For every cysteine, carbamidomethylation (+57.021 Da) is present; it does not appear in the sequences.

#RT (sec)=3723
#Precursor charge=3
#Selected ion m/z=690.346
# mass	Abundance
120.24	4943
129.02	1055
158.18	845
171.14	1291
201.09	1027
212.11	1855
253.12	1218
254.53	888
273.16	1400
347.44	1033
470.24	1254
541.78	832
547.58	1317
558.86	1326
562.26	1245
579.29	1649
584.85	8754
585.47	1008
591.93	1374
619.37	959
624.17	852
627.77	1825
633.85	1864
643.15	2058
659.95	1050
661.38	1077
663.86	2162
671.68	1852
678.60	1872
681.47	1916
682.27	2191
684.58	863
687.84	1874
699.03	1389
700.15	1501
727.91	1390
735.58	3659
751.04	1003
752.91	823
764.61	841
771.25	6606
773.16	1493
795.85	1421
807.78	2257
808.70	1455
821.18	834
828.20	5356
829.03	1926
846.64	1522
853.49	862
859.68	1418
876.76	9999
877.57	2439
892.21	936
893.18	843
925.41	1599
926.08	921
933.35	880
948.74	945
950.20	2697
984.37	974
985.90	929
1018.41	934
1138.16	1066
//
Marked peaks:
y10^2	643.15
y11^2 +N	700.15
y12^2 +A	735.58
y13^2 +A	771.25
y14^2 +N	828.20
y15^2 +P	876.76
y15^3	584.85
y16^2 +F	950.20
y17^2 +A	985.90
b2 +VA	171.14
y16^3 or y10-H2O^2	633.85
precursor-H2O^3	684.58
immonium F	120.24
Putative IDs:
* VAFPNAANANYFTEEVRR	99%
Mods: none
Elemental formula: C92H137N27O28
Calculated monoisotopic mass: 2068.0126 Da
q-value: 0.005

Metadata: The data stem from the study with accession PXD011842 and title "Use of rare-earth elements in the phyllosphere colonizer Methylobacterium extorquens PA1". The sample was prepared from Methylorubrum extorquens PA1. Sample details: strain: PA1; material: bacterial cells; setting: in planta (Arabidopsis thaliana phyllosphere). Proteins were digested with trypsin. For these measurements the instrument was Orbitrap Fusion and fragmentation was done by HCD. Low-resolution MS/MS; allow 0.5 m/z on fragment masses.